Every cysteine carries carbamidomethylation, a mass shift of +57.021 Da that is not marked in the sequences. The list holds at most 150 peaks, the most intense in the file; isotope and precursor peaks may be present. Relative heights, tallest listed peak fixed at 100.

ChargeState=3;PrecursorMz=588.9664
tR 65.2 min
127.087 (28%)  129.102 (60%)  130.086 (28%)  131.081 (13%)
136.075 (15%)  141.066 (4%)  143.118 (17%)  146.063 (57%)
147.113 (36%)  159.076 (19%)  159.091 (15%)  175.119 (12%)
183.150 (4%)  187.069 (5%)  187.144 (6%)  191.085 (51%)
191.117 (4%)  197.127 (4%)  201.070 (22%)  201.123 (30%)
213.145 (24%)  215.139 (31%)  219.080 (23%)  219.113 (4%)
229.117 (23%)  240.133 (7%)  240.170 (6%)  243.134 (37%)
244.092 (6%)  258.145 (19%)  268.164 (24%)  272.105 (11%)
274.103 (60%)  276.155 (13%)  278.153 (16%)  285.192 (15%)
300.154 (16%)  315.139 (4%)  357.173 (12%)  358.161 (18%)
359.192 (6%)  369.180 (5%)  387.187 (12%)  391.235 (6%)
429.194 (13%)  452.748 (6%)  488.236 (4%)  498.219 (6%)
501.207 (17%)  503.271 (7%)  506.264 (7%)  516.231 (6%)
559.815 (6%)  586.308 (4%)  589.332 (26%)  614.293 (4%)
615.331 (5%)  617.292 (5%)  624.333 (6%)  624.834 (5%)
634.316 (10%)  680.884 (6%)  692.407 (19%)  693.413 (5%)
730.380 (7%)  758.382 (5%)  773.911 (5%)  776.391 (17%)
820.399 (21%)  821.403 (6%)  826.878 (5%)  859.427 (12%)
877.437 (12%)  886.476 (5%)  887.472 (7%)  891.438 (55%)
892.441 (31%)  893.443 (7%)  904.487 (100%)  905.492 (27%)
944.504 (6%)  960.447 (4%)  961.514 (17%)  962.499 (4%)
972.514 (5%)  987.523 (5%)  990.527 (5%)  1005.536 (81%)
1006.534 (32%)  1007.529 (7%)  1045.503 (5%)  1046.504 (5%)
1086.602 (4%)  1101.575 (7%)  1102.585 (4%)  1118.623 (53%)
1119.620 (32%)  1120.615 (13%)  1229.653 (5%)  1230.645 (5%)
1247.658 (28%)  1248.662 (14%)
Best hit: MSADLEITPDRFIEK [99%]
PTMs: none; Precursor error: +0.6 ppm; Backbone bonds with an ion: 9 of 14; Protein: Integrin alpha-2 domain-containing protein (DPMN_058602, A0A9D4C2H5); Protein positions: 373-387; Observed mass: 1763.877 Da; Order not shown by the fragments: M1-S2, A3-D4, P9-D10, R11-I13
Peak identities: y1 +K (147.113), y2 +E (276.155), y5 +RFI (692.407), y7 +PD (904.487), y7++ (452.748), y8 +T (1005.536), y8++ (503.271), y9 +I (1118.623), y9++ (559.815), y10 +E (1247.658), y10++ (624.333), y11++ +L (680.884), y13++ +AD (773.911), b2 +MS (219.080), y1-H2O (129.102), y1-NH3 (130.086), y2-H2O (258.145), y7-H2O (886.476), y7-NH3 (887.472), y8-H2O (987.523), y10-H2O (1229.653), y10-H2O++ (615.331), b2-H2O (201.070), b3-H2O (272.105), a2 (191.085), internal SAD (274.103), internal ADL (300.154), internal DLE (358.161), internal SADL (387.187), internal PDRFIE (758.382), y10++ isotope (624.834), y5 isotope (693.413), y7 isotope (905.492), y8 isotope (1006.534), y8 2nd isotope (1007.529), y9 isotope (1119.620), y9 2nd isotope (1120.615), y10-H2O isotope (1230.645), y10 isotope (1248.662)

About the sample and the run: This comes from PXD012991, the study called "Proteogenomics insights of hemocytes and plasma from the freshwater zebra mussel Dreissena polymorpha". Taxon: Dreissena polymorpha. Proteins were subjected to digestion with trypsin. Instrument | Q Exactive.